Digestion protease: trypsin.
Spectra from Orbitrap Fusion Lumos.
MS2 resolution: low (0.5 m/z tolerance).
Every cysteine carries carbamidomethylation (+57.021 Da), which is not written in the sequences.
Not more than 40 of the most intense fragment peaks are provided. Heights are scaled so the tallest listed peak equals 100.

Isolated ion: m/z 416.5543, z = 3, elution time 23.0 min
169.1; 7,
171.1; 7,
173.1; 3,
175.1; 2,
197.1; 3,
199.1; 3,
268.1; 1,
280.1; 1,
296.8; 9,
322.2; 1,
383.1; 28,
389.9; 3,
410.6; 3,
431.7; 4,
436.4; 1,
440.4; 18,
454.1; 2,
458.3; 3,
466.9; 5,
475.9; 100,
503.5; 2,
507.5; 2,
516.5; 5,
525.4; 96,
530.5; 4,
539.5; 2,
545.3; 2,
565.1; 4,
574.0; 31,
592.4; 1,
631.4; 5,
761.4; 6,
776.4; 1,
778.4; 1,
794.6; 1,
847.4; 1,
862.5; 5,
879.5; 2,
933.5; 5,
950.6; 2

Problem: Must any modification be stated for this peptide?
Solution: No modifications to list.

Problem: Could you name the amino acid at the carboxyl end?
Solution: R, arginine.

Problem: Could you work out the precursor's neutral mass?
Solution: With 1.00728 as the proton mass, (m/z − 1.00728) × 3 = 1246.641 Da.

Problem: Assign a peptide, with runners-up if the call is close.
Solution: TPVATGENRFR
Conf.: 0.99
Alternatives: -

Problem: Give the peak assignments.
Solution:
296.8	y4(2+)
778.4	y6
389.9	y6(2+)
879.5	y7
440.4	y7(2+)
475.9	y8(2+)
525.4	y9(2+)
574.0	y10(2+)
383.1	y10(3+)
199.1	b2
761.4	y6-NH3
862.5	y7-NH3
933.5	y8-NH3
466.9	y8-H2O(2+)
171.1	a2
410.6	precursor-H2O(3+)

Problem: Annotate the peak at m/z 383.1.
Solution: That's y10(3+) at m/z 383.1, in other words the last 10 residues (PVATGENRFR), charge 3+.

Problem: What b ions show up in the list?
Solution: b2.

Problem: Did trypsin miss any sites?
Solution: It contains 1, located after R9.